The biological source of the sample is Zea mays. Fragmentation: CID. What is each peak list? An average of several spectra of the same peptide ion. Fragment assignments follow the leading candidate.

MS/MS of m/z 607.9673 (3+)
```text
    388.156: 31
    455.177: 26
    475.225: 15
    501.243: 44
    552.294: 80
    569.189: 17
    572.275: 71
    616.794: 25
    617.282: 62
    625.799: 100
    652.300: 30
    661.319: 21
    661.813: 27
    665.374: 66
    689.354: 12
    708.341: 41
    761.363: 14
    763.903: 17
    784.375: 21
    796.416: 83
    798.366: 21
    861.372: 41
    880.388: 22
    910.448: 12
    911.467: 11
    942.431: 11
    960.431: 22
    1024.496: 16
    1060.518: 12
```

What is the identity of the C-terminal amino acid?
Lysine [K].

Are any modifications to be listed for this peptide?
Yes. On the peptide: carbamidomethylation on C2.

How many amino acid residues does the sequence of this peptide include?
Length: 16 residues.

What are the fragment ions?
{"552.294": "y_4", "665.374": "y_5 +I", "796.416": "y_6 +M", "910.448": "y_7 +N", "1024.496": "y_8 +N", "625.799": "y_10(2+) +PE", "661.319": "y_11(2+) +A", "388.156": "b_4", "501.243": "b_5 +L", "572.275": "b_6 +A", "798.366": "b_8 +PE", "616.794": "y_10-H2O(2+)", "617.282": "y_10-NH3(2+)", "652.300": "y_11-H2O(2+)", "455.177": "internal PENN", "661.813": "y_11(2+) iso1"}

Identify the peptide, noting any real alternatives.
AC(cam)VGLAPENNMILEYK
How sure: very high
Runners-up: nothing close

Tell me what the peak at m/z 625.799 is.
Identity of m/z 625.799: y_10(2+) - the last 10 residues (PENNMILEYK), charge 2+.

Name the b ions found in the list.
b4, b5, b6 and b8.

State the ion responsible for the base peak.
The ion y_10(2+) accounts for m/z 625.799: the last 10 residues (PENNMILEYK), charge 2+.

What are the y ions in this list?
y4, y5, y6, y7, y8, y10 and y11.